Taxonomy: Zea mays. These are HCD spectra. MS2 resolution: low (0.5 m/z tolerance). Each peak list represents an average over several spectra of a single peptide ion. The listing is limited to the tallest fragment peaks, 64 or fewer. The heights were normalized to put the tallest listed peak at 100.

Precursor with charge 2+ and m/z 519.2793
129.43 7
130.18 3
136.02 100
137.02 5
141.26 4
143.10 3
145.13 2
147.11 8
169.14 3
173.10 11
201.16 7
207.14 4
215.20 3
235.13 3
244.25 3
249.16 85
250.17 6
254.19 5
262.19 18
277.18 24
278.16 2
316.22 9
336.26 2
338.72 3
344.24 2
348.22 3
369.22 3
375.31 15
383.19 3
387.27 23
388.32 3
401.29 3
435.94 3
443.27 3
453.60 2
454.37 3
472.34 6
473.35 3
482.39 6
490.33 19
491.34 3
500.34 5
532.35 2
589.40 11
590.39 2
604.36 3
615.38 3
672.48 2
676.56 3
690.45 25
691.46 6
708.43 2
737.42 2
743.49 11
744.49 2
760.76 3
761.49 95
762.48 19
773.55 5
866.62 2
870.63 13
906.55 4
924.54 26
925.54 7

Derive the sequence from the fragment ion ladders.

The precursor sits at m/z 519.2793 with charge 2+, so the neutral mass is 1036.544 Da.

The y ladder begins at 19.018 (water plus a proton) and is read from the C-terminus:
y1 147.11: +128.09 = K/Q
y2 262.19: +115.08 = D
y3 375.31: +113.12 = L/I
y4 490.33: +115.02 = D
y5 589.40: +99.07 = V
y6 690.45: +101.05 = T
y7 761.49: +71.04 = A
y8 924.54: +163.05 = Y
Step from the final y ion to the whole peptide (MH+): 113.01 = L/I

Reading the b ions from the N-terminus, with a proton (1.007) as the start:
b2 277.18: +276.17 = a gap consistent with E + F, or E + M(+15.99), or L/I + Y
b3 348.22: +71.04 = A

Matched peptide: LYATVDIDK. Calculated mass: 1036.544 Da. Note that the steps do not separate L from I or K from Q.

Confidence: very strong, 99%
Explained peaks: 136.02 immonium Y, 761.49 y7, 249.16 a2, 924.54 y8, 690.45 y6, 277.18 b2, 762.48 y7 isotope, 490.33 y4, 262.19 y2, 375.31 y3, 589.40 y5, 743.49 y7-H2O, 147.11 y1, 925.54 y8 isotope, 691.46 y6 isotope, 472.34 y4-H2O, 906.55 y8-H2O, 244.25 y2-H2O, 348.22 b3, 491.34 y4 isotope, 130.18 y1-NH3, 590.39 y5 isotope, 672.48 y6-H2O